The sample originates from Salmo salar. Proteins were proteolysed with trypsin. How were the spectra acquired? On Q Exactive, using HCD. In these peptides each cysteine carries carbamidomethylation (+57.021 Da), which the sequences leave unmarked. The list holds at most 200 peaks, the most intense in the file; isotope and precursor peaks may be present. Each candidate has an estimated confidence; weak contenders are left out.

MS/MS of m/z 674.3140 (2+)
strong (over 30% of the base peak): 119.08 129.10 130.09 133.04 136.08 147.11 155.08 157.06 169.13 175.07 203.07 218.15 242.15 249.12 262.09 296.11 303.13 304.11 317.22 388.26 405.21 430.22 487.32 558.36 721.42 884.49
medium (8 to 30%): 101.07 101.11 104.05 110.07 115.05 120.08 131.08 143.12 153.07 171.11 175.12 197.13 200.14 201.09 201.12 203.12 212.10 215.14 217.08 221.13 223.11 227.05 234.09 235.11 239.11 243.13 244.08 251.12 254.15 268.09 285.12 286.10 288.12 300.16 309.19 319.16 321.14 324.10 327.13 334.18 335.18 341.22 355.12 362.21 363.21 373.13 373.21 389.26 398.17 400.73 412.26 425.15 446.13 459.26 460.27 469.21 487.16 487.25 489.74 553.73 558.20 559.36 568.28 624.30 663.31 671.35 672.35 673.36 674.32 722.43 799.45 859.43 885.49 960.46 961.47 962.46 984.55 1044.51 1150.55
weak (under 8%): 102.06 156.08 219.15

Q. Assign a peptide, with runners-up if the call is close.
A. SDTCYYAVAVAK (high)

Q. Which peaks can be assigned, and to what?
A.
| m/z | ion |
|---|---|
| 147.11 | y1 |
| 218.15 | y2 |
| 317.22 | y3 |
| 388.26 | y4 |
| 487.32 | y5 |
| 558.36 | y6 |
| 721.42 | y7 |
| 884.49 | y8 |
| 1044.51 | y9 |
| 203.07 | b2 |
| 304.11 | b3 |
| 129.10 | y1-H2O |
| 130.09 | y1-NH3 |
| 200.14 | y2-H2O |
| 201.12 | y2-NH3 |
| 286.10 | b3-H2O |
| 446.13 | b4-H2O |
| 175.07 | a2 |
| 242.15 | internal AVA |
| 334.18 | internal YAV |
| 341.22 | internal AVAV |
| 398.17 | internal YYA |
| 405.21 | internal YAVA |
| 425.15 | internal TCY |
| 558.20 | internal CYYA |
| 101.11 | immonium K |
| 133.04 | immonium C(cam) |
| 136.08 | immonium Y |
| 219.15 | y2 iso1 |
| 335.18 | internal YAV iso1 |
| 389.26 | y4 iso1 |
| 559.36 | y6 iso1 |
| 722.43 | y7 iso1 |
| 885.49 | y8 iso1 |

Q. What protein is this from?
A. Serotransferrin-1 (tf1, P80426), residues 100 to 111 (other genes whose proteins hold it: 5).

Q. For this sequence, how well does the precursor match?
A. The theoretical m/z is 674.3161, which gives an error of -3.1 ppm.